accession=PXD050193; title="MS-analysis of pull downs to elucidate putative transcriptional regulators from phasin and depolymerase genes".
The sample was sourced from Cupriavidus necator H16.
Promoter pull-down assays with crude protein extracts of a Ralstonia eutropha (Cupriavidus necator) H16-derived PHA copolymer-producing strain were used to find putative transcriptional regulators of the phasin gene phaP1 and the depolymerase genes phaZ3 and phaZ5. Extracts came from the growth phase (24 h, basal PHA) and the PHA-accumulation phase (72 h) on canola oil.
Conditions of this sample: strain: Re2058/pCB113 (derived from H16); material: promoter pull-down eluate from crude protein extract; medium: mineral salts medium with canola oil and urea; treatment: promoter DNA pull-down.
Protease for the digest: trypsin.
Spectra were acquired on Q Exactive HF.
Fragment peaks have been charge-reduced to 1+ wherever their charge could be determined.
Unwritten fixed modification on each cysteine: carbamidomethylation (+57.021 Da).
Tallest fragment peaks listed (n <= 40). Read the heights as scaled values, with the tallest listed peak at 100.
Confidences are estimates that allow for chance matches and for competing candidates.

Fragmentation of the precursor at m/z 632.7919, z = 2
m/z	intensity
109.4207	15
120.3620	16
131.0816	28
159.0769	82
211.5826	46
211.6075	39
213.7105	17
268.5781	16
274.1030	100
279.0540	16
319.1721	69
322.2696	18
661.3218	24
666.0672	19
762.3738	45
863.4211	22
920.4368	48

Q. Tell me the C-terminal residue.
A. Arginine (R).

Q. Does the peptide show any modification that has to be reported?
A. Nope.

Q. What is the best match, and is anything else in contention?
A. TGDAGTTGLGDGSR
P(correct): 99%

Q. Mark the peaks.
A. 274.1030 b3, 159.0769 b2, 319.1721 y3, 920.4368 y10, 762.3738 y8, 131.0816 a2, 661.3218 y7, 863.4211 y9